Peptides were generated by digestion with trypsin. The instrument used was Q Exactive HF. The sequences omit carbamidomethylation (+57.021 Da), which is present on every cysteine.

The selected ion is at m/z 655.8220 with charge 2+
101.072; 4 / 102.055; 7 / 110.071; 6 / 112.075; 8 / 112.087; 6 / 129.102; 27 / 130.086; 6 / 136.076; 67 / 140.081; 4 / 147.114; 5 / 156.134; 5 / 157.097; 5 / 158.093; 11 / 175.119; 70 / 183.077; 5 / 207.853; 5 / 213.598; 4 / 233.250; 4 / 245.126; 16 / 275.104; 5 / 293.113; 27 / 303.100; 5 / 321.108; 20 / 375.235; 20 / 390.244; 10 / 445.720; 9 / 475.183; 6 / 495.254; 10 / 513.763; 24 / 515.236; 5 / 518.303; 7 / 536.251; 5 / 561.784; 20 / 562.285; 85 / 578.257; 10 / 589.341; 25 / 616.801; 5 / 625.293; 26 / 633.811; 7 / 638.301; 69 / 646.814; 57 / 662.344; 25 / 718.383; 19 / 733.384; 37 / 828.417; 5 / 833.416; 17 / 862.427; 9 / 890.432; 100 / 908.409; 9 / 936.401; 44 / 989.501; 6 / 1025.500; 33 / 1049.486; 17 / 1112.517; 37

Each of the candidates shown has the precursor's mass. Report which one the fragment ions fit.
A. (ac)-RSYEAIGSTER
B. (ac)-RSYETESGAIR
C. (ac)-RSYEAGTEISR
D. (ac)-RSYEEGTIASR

(ac)-RSYEAGTEISR, listed as C. Match counts for b and y ions: 7 for A, 6 for B, 10 for C and 7 for D.

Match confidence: 90%
Fragment ions: imm(E) (102.055) | imm(R-NH3) (112.087) | imm(Y) (136.076) | y1-NH3 (158.093) | y1 (175.119) | y2-NH3 (245.126) | YE-H2O internal (275.104) | YE internal (293.113) | y3 (375.235) | b4 (578.257) | precursor-H2O 2+ (646.814) | y6 (662.344) | y7 (733.384) | y8 (862.427) | a8 (908.409) | b8 (936.401) | y9 (1025.500) | b9 (1049.486) | y10 (1112.517)